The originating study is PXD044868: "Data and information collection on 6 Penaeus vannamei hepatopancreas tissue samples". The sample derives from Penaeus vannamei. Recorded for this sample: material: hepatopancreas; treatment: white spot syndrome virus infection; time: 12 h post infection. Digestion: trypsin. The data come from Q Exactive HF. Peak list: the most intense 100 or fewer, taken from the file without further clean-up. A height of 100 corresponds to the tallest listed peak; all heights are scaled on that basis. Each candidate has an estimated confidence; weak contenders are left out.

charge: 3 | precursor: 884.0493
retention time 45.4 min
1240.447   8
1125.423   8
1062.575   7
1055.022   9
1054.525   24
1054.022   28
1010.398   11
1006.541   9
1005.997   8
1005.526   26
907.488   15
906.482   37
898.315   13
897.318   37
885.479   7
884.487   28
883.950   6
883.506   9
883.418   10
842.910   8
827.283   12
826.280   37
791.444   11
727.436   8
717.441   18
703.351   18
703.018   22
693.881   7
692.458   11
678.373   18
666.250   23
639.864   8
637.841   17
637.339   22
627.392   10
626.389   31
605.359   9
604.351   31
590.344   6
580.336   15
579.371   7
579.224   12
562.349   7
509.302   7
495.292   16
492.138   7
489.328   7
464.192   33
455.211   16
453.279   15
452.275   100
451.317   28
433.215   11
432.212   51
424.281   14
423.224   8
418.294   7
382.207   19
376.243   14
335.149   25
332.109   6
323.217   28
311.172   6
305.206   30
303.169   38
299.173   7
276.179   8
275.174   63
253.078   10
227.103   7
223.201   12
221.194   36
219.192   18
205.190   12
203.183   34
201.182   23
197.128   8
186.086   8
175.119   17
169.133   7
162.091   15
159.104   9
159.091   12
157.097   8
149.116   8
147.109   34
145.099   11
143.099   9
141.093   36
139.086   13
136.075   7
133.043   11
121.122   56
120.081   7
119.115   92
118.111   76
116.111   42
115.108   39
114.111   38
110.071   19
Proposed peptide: [iTRAQ8plex]-FPEIDVGSC[Carbamidomethyl]TDDLAC[Carbamidomethyl]SN[Deamidated]EC[Carbamidomethyl]R (confidence 99%)
Elemental formula: C100[13C]7H168N29[15N]O42S3
Calculated monoisotopic mass: 2649.1300 Da
Bond coverage: 14 of 19
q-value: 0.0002
Residues whose order the peaks leave open: P2-E3, I4-D5, V6-G7, S8-T10
Peak identities:
114.111  reporter
115.108  reporter
116.111  reporter
118.111  reporter
119.115  reporter
121.122  reporter
133.043  imm. C(cam)
175.119  y1
332.109  internal TDD
335.149  y2
424.281  a1
452.275  b1
453.279  b1 isotope
455.211  internal PEID
464.192  y3
492.138  internal C[Carbamidomethyl]TDD
579.224  y4
666.250  y5
678.373  b3
826.280  y6
827.283  y6 isotope
897.318  y7
898.315  y7 isotope
906.482  b5
907.488  b5 isotope
1010.398  y8
1062.575  b7
1125.423  y9
1240.447  y10